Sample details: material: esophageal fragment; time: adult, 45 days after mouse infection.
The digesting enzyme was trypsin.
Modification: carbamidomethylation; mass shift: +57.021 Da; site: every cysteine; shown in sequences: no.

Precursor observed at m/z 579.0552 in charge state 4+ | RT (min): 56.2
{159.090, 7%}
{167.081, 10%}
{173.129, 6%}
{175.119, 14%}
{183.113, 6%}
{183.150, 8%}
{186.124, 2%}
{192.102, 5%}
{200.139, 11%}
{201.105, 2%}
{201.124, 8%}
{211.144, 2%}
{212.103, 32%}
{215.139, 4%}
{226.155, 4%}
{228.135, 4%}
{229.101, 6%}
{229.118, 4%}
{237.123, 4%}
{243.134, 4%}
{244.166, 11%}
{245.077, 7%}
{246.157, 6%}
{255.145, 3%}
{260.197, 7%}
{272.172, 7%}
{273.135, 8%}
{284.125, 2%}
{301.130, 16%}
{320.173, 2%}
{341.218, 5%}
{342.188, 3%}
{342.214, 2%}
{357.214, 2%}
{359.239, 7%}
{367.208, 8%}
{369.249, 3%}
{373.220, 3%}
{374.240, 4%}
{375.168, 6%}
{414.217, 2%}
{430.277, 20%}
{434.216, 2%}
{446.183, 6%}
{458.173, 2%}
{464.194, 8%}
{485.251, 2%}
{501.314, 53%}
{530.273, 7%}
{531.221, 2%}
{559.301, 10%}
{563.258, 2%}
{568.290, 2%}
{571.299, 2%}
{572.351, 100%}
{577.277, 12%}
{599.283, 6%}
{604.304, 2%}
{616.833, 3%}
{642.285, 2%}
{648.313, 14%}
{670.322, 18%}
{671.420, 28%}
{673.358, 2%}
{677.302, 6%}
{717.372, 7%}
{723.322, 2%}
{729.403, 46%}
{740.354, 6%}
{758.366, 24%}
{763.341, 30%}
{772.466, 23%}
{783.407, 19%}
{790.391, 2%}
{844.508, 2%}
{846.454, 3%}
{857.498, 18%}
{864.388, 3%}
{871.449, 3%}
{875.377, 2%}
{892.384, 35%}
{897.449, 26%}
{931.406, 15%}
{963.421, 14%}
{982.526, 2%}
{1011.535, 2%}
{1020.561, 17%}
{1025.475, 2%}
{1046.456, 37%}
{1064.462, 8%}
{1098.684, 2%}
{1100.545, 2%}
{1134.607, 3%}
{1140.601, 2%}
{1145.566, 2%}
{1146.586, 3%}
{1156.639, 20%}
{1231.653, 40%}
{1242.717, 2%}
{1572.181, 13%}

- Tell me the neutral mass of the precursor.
  2312.192 Da, i.e. (m/z − 1.00728) × 4.

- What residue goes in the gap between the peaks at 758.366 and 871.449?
  gap=113.083; residue=leucine or isoleucine (L/I); residue mass=113.084

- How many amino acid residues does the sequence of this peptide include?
  Peptide length = 20 residues.

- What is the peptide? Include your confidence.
  1. GKWSAPMIPNPNYKGIWTPR | secure

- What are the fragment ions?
  159.090 = imm(W), 175.119 = y(1), 186.124 = b(2), 255.145 = y(2)-NH3, 272.172 = y(2), 342.188 = int PMI, 373.220 = y(3), 375.168 = int PNY, 530.273 = b(5), 559.301 = y(4), 673.358 = y(11)^2, 729.403 = y(6), 740.354 = b(7)-H2O, 758.366 = b(7), 857.498 = y(7), 871.449 = b(8), 1020.561 = y(8), 1134.607 = y(9), 1231.653 = y(10)
Probable second peptide in the scan: HYYLADEATVAAAIAR/3 at m/z 578.97, with 246.157 = y(2), 301.130 = b(2), 359.239 = y(3), 430.277 = y(4), 464.194 = b(3), 501.314 = y(5), 572.351 = y(6), 577.277 = b(4), 648.313 = b(5), 671.420 = y(7), 763.341 = b(6), 772.466 = y(8), 892.384 = b(7), 963.421 = b(8)